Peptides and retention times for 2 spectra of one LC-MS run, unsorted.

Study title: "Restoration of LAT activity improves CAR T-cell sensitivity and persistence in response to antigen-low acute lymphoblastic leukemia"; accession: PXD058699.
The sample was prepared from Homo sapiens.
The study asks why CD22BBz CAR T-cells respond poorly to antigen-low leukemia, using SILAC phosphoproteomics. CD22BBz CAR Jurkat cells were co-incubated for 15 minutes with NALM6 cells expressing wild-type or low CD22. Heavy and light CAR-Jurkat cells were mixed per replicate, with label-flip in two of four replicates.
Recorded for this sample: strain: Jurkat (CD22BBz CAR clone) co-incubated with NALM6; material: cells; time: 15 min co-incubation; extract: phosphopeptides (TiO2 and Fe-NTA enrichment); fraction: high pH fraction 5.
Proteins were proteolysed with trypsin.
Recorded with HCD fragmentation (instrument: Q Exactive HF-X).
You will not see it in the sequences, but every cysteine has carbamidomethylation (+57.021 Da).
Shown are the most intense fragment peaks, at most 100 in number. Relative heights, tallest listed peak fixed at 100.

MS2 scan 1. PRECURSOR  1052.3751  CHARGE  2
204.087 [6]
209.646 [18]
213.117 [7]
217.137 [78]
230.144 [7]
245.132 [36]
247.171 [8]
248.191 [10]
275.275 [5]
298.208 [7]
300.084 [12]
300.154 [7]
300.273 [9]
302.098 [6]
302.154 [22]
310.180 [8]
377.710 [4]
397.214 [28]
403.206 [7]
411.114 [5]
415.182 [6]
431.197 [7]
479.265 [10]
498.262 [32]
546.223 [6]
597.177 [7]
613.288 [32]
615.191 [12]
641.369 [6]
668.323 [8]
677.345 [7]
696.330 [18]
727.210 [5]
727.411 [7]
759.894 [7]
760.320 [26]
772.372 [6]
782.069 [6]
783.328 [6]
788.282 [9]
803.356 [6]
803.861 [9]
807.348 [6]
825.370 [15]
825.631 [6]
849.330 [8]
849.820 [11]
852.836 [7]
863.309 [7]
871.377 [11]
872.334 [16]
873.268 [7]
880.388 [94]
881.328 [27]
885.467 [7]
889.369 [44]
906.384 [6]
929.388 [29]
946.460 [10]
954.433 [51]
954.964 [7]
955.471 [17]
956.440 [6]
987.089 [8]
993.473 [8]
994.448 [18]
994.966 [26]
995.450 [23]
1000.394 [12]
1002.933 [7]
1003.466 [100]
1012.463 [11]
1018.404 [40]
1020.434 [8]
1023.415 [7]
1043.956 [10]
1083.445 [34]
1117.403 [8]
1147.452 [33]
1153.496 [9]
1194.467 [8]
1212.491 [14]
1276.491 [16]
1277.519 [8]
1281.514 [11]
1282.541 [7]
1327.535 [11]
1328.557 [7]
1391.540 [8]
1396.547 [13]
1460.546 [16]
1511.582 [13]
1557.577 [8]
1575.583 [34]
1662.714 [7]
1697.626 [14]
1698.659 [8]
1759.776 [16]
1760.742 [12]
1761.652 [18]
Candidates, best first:
1. MLGEDS(ph)DEEEEM(ox)DTSER(+6) (near certain, 99%)
Identified fragments: 217.137 a2; 889.369 y7; 1018.404 y8; 245.132 b2; 1575.583 y13-H3PO4; 1147.452 y9; 613.288 y5; 498.262 y4; 397.214 y3; 881.328 y15-H3PO4 2+; 760.320 y6; 302.154 b3; 1761.652 y15-H3PO4; 696.330 y6-CH4SO; 1460.546 y12-H3PO4; 872.334 y7-NH3; 1276.491 y10; 825.370 y7-CH4SO; 1212.491 y10-CH4SO; 1000.394 y8-H2O; 788.282 y13-H3PO4 2+; 310.180 y2; 1391.540 y11; 1117.403 b10-H3PO4; 431.197 b4; 300.154 int LGE; 546.223 b5; 415.182 int LGED; 302.098 int GED
Eluted at 49.8 min

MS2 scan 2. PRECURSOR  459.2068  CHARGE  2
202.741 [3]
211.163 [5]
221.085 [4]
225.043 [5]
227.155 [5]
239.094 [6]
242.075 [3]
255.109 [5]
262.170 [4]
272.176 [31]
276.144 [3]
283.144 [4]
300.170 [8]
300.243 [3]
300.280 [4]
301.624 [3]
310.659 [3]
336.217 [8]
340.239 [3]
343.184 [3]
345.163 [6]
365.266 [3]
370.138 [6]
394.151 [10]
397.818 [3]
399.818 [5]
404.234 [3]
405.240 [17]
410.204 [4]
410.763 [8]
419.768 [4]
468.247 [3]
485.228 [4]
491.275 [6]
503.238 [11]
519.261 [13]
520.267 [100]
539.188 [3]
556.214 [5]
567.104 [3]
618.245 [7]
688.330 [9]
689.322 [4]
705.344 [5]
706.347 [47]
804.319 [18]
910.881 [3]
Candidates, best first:
1. LWDS(ph)GQK(+4) (near certain, 99%)
Identified fragments: 520.267 y5-H3PO4; 706.347 y6-H3PO4; 272.176 a2; 804.319 y6; 405.240 y4-H3PO4; 394.151 y6-NH3 2+; 300.170 b2; 336.217 y3; 618.245 y5; 262.170 y2-NH3
Eluted at 28.4 min